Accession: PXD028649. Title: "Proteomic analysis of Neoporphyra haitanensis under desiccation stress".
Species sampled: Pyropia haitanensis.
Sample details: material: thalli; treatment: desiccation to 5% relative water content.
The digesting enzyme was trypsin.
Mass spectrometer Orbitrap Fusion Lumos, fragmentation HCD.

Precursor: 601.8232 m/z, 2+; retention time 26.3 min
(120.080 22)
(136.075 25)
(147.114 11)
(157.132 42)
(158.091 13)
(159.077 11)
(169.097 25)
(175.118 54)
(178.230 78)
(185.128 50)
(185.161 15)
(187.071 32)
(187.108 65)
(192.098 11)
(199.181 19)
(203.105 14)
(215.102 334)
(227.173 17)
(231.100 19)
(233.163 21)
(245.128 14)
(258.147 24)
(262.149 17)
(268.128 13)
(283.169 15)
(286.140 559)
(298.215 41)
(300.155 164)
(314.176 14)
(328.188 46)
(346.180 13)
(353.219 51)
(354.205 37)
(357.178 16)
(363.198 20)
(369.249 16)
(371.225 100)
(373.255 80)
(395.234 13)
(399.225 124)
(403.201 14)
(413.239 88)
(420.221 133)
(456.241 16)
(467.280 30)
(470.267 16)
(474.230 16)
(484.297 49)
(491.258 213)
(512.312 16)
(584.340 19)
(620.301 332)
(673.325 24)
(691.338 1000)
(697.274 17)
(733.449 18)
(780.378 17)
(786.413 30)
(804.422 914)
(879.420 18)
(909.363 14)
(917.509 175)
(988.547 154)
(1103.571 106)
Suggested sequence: VDALLAEAGTSR
How sure: very strong
Elemental formula: C50H87N15O19 | Backbone bonds with an ion: 11 of 11 | From protein: Uncharacterized protein (I4F81_009287, A0ACC3CAD2) | Neutral mass: 1201.632 Da
Peak labels: 175.12 y1; 262.15 y2; 363.20 y3; 420.22 y4; 491.26 y5; 620.30 y6; 691.34 y7; 804.42 y8; 917.51 y9; 988.55 y10; 1103.57 y11; 215.10 b2; 286.14 b3; 399.23 b4; 512.31 b5; 158.09 y1-NH3; 245.13 y2-NH3; 474.23 y5-NH3; 673.33 y7-H2O; 786.41 y8-H2O; 268.13 b3-H2O; 187.11 a2; 258.15 a3; 157.13 internal AL-CO; 159.08 internal GT; 185.13 internal AL; 187.07 internal DA; 298.22 internal ALL; 300.16 internal DAL; 369.25 internal ALLA; 413.24 internal DALL